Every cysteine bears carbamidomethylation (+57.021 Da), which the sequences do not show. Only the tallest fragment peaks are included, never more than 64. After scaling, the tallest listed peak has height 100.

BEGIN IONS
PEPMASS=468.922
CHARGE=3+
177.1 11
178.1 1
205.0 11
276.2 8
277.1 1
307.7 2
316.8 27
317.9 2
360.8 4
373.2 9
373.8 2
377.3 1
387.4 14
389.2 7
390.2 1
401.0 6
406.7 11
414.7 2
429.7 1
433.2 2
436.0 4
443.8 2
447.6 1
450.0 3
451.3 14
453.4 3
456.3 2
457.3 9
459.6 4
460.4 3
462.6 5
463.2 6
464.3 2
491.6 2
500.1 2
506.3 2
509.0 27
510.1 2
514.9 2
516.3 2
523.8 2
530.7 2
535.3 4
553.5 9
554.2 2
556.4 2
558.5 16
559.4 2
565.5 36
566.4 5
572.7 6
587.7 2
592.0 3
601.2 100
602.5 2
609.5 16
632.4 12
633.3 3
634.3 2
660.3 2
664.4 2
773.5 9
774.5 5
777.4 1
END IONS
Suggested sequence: GFALDRLPASTTR, almost certain, 99%
PTMs: none | Chemical formula: C61H101N19O19 | Calculated mass: 1403.7521 Da | Organism: Chlamydomonas reinhardtii | Precursor neutral mass: 1403.744 Da | Residues the ladder does not order: G1-F2, A3-L4, A9-R13
Peak identities: 177.1 = a2, 205.0 = b2, 276.2 = y2 or b3, 316.8 = y6++, 373.2 = y7++, 387.4 = b7++, 389.2 = b4, 390.2 = b4 isotope, 451.3 = y8++, 509.0 = y9++, 535.3 = y5, 565.5 = y10++ or b11++, 601.2 = y11++, 632.4 = y6, 633.3 = y6 isotope, 660.3 = b6, 773.5 = b7, 774.5 = b7 isotope

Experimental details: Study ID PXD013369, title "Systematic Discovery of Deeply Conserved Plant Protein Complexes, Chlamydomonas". The sample under study is from Chlamydomonas reinhardtii. Recorded for this sample: run type: fraction series; strain: UTEX 2337 (cell wall-less); material: whole cells; extract: nuclear extract (CelLytic PN kit); method: size exclusion fractionation (BioSep-SEC-s4000), Orbitrap Fusion; fraction: 34. Enzyme used for proteolysis: trypsin. Fragment masses are of low resolution, good to about 0.5 m/z.